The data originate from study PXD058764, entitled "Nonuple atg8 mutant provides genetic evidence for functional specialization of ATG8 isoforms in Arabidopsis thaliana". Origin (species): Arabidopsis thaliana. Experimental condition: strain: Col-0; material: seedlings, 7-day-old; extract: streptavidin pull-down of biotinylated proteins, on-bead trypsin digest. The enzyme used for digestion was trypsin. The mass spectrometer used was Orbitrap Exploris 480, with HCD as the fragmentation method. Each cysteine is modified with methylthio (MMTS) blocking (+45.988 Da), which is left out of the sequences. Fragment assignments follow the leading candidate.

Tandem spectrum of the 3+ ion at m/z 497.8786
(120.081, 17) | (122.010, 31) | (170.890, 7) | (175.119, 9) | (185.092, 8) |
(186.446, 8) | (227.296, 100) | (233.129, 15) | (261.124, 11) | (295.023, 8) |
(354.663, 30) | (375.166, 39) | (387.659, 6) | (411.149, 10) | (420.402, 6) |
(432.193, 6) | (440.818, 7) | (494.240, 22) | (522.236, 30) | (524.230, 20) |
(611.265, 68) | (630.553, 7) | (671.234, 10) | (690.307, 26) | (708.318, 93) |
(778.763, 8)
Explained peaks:
708.318 → y6+
611.265 → y5+
375.166 → b3+
522.236 → b4+
354.663 → y6++
690.307 → y6-H2O+
494.240 → a4+
524.230 → y4+
120.081 → F immonium
233.129 → a2+
261.124 → b2+
671.234 → b5+
411.149 → y3+
175.119 → y1+
185.092 → internal PS
What it could be:
* PYNFCLPSLSCR (0.99)
Calculated mass: 1490.6179 Da
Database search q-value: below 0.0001
Neutral mass: 1490.614 Da